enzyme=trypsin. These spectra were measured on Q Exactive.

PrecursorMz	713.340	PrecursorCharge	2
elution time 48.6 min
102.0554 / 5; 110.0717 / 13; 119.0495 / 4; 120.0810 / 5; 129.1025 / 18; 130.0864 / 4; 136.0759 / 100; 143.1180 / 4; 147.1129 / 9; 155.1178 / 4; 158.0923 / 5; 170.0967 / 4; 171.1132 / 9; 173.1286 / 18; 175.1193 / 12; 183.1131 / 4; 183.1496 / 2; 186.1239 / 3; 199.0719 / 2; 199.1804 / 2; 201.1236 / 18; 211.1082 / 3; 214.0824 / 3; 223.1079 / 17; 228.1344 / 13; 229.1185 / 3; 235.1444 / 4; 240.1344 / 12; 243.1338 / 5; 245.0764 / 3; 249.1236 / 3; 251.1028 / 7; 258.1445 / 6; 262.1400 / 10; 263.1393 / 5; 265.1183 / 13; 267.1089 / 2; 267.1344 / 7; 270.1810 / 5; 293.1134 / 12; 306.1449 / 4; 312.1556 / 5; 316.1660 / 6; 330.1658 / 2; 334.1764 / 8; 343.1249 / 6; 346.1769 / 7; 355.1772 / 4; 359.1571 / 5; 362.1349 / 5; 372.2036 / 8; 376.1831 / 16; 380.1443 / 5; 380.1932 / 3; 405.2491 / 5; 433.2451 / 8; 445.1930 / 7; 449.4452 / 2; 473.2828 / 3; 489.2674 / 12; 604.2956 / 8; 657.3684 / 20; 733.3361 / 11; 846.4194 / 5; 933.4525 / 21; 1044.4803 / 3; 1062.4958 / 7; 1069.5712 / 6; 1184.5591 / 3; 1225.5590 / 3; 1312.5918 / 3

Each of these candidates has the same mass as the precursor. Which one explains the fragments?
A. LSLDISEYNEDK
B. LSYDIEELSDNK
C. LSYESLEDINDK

LSYESLEDINDK, labeled C. Matched b and y ion counts: 5 for A, 6 for B and 12 for C.

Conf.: 99%
Fragment annotation:
102.06  immonium E
129.10  y1-H2O
130.09  y1-NH3
136.08  immonium Y
147.11  y1
173.13  a2
183.11  b2-H2O
201.12  b2
223.11  internal SY-CO
228.13  internal IN
229.12  internal DI
243.13  internal LE
245.08  internal ED
251.10  internal SY
262.14  y2
265.12  internal YE-CO
293.11  internal YE
312.16  internal ESL-H2O
330.17  internal ESL
346.18  b3-H2O
359.16  y3-NH3
362.13  internal SYE-H2O
376.18  y3
380.14  internal SYE
445.19  internal SLED
489.27  y4
604.30  y5
733.34  y6
846.42  y7
933.45  y8
1044.48  y9-H2O
1062.50  y9
1225.56  y10
1312.59  y11